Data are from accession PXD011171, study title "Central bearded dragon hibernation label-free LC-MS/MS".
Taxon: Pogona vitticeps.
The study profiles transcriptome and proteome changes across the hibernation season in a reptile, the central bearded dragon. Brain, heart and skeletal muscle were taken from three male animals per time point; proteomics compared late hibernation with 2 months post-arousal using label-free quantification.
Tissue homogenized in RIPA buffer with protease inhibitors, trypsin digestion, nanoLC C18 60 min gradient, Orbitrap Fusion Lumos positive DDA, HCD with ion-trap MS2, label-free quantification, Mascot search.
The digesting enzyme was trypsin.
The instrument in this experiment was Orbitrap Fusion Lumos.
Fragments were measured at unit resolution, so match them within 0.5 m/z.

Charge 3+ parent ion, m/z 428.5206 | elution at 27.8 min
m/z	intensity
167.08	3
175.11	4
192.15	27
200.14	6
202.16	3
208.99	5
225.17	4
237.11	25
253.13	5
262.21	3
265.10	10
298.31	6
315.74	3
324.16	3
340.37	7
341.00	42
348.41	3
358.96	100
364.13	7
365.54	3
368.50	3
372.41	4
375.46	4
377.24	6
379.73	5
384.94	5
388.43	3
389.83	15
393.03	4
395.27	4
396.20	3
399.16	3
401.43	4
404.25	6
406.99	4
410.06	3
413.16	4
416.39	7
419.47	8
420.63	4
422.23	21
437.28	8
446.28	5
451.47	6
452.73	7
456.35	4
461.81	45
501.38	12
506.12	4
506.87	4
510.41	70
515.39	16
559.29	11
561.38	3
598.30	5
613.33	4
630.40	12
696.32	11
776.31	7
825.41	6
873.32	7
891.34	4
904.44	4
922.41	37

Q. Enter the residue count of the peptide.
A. Residues: 10.

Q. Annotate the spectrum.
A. 237.11 a2, 262.21 y2, 265.10 b2, 413.16 y6 2+, 422.23 y3, 461.81 y7 2+, 501.38 y8-H2O 2+, 510.41 y8 2+, 559.29 y4, 696.32 y5, 825.41 y6, 922.41 y7

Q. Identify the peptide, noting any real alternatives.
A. YTPPEHHC(+57.02)DK
Confidence: confident

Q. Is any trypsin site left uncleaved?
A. No.

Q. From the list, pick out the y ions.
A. y2, y3, y4, y5, y6, y7 and y8.

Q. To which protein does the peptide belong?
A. NADH dehydrogenase [ubiquinone] iron-sulfur protein 5 (NDUFS5, A0A6J0UDM3), residues 92 to 101.

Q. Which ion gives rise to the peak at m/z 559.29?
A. Ion y4 is the peak at m/z 559.29: the last 4 residues (HCDK), charge 1+.